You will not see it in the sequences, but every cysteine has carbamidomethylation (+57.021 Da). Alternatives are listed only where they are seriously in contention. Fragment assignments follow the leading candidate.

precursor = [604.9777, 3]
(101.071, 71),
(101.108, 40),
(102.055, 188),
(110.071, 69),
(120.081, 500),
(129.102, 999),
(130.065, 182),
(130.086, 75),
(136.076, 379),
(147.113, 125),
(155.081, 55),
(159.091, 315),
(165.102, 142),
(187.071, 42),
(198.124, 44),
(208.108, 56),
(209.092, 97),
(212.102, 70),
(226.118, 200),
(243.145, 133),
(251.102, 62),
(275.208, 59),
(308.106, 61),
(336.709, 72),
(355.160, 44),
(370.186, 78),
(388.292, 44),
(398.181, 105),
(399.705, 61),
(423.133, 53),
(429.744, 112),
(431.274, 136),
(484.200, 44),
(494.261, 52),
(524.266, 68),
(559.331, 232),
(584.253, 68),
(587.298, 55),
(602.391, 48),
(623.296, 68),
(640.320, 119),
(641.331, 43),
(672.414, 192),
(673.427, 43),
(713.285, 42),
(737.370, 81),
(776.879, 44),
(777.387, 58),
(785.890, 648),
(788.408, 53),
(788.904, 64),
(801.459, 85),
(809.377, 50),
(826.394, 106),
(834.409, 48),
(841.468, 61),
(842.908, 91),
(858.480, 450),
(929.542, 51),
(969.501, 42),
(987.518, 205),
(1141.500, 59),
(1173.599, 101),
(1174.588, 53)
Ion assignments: 147.113 -> y(1) +K; 431.274 -> y(4) +ARG; 559.331 -> y(5) +Q; 672.414 -> y(6) +L; 336.709 -> y(6)^2; 801.459 -> y(7) +E; 858.480 -> y(8) +G; 429.744 -> y(8)^2; 987.518 -> y(9) +E; 494.261 -> y(9)^2; 1173.599 -> y(10) +W; 587.298 -> y(10)^2; 737.370 -> y(13)^2 +GGW; 785.890 -> y(14)^2 +P; 524.266 -> y(14)^3; 842.908 -> y(15)^2 +N; 243.145 -> b(2) +KN; 640.320 -> b(6); 826.394 -> b(7) +W; 1141.500 -> b(10) +EGE; 129.102 -> y(1)-18; 130.086 -> y(1)-17; 841.468 -> y(8)-17; 969.501 -> y(9)-18; 776.879 -> y(14)-18^2; 777.387 -> y(14)-17^2; 834.409 -> y(15)-17^2; 226.118 -> b(2)-17; 623.296 -> b(6)-17; 809.377 -> b(7)-17; 101.108 -> a(1); 155.081 -> int. PG; 187.071 -> int. EG; 212.102 -> int. NP; 398.181 -> int. PGGW; 101.071 -> imm. Q; 102.055 -> imm. E; 159.091 -> imm. W
Ranked matches:
- KNPGGWWEGELQARGK 0.99
Modified residues: none | Intensity explained: 70% | Organism: Homo sapiens | Measured neutral mass: 1811.911 Da | Residues the ladder does not order: G4-W6, A13-G15

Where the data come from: Sample source (organism): Homo sapiens. Proteins were digested with trypsin. How were the ions fragmented? By HCD.